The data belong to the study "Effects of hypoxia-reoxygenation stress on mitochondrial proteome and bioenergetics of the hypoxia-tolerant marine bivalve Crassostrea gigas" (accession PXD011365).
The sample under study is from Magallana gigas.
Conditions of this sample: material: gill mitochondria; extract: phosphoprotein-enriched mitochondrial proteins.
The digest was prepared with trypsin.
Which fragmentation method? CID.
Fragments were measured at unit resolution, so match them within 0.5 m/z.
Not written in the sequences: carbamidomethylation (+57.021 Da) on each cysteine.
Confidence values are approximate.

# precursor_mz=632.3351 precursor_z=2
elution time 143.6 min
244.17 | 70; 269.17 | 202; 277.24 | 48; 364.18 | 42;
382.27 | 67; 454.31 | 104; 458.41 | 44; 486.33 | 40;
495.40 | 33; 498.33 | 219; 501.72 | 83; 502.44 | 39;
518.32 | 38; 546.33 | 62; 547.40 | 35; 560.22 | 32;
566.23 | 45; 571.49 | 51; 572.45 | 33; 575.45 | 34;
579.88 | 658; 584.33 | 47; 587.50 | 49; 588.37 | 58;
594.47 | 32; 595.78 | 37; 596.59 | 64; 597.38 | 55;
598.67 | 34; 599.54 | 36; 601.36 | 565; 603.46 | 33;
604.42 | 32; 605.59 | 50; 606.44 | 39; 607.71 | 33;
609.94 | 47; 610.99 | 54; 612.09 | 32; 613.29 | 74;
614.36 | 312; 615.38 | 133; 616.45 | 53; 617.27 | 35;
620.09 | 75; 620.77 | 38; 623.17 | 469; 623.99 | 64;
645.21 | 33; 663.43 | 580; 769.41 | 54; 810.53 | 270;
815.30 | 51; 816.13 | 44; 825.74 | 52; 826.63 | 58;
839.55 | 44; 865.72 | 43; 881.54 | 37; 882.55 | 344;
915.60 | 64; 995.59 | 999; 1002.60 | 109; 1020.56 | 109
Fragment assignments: y2 (269.17) | y3 (382.27) | y4 (495.40) | y6 (663.43) | y7 (810.53) | y9 (1020.56) | b2 (244.17) | b4 (454.31) | b5 (601.36) | b7 (769.41) | b8 (882.55) | b9 (995.59) | y9-H2O (1002.60) | b5-NH3 (584.33) | precursor-H2O++ (623.17)
Candidates:
- NEPIFPALIYS, 99%
Mods: none
Calculated monoisotopic mass: 1262.6547 Da
Precursor error: +0.8 ppm
Intensity explained: 54%
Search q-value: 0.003
Observed mass: 1262.656 Da
Specificity: one end was not made by the enzyme
Order not shown by the fragments: N1-E2, P3-I4, P6-A7, Y10-S11